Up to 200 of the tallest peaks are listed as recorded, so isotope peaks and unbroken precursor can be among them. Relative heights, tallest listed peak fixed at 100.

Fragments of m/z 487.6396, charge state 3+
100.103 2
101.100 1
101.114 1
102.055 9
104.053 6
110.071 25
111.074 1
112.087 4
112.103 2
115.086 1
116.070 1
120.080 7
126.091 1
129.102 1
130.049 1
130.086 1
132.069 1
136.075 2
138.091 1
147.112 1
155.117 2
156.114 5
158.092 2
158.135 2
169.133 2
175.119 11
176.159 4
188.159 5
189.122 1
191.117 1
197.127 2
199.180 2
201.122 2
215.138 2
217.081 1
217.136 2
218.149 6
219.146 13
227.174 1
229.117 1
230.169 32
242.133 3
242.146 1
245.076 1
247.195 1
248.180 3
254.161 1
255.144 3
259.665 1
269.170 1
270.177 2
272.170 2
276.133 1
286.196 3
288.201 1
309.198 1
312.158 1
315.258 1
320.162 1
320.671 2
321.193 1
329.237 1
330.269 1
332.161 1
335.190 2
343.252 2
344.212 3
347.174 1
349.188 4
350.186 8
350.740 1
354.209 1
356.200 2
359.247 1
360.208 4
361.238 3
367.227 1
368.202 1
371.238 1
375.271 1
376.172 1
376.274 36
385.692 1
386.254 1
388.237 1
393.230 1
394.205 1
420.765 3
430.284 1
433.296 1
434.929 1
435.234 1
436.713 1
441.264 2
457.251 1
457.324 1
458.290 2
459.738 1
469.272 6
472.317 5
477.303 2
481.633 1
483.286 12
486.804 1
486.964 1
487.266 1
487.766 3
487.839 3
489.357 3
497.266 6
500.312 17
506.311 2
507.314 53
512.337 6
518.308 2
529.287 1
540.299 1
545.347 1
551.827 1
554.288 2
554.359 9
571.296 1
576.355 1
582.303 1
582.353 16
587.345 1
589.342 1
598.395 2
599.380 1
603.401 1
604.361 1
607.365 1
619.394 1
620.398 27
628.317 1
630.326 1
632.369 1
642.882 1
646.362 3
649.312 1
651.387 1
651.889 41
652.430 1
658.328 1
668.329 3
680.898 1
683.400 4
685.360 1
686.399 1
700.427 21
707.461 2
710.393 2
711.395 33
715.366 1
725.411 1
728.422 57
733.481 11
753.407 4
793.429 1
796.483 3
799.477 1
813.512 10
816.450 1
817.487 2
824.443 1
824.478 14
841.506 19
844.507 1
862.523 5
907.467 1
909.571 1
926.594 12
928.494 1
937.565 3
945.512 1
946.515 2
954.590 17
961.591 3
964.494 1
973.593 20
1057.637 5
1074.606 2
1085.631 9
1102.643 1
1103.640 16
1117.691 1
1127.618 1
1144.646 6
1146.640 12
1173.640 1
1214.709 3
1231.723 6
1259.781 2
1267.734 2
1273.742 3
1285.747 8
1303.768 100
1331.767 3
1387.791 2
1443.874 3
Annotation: 376.27 [y1]; 507.31 [y2]; 254.16 [y2++]; 620.40 [y3]; 733.48 [y4]; 862.52 [y5]; 961.59 [y6]; 1117.69 [y7]; 344.21 [b1]; 500.31 [b2]; 599.38 [b3]; 728.42 [b4]; 841.51 [b5]; 954.59 [b6]; 1085.63 [b7]; 359.25 [y1-NH3]; 844.51 [y5-H2O]; 483.29 [b2-NH3]; 242.15 [b2-NH3++]; 582.35 [b3-NH3]; 711.40 [b4-NH3]; 356.20 [b4-NH3++]; 824.48 [b5-NH3]; 937.57 [b6-NH3]; 472.32 [a2]; 700.43 [a4]; 813.51 [a5]; 926.59 [a6]; 1057.64 [a7]; 481.63 [precursor-H2O+++]; 102.06 [imm. E]; 104.05 [imm. M]; 112.09 [imm. R-NH3]; 230.17 [whole tag]
Likeliest peptide: (tmt)-NRVEIIMK(tmt) [99%]
PTMs: a TMT 6/10/11-plex tag on the N-terminus and a TMT 6/10/11-plex tag on K8
Elemental formula: C59[13C]8H119N15[15N]2O16S
Mass error: +1.3 ppm
Intensity explained: 46%
Cleavages seen: 7 of 7
Taxon: Nematostella vectensis
Precursor neutral mass: 1459.897 Da
Residues whose order the peaks leave open: none

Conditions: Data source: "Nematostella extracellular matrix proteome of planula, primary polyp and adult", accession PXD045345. Species: Nematostella vectensis. The sample: material: decellularized mesoglea (extracellular matrix). The peptides result from digestion with trypsin. Acquisition was done on Q Exactive.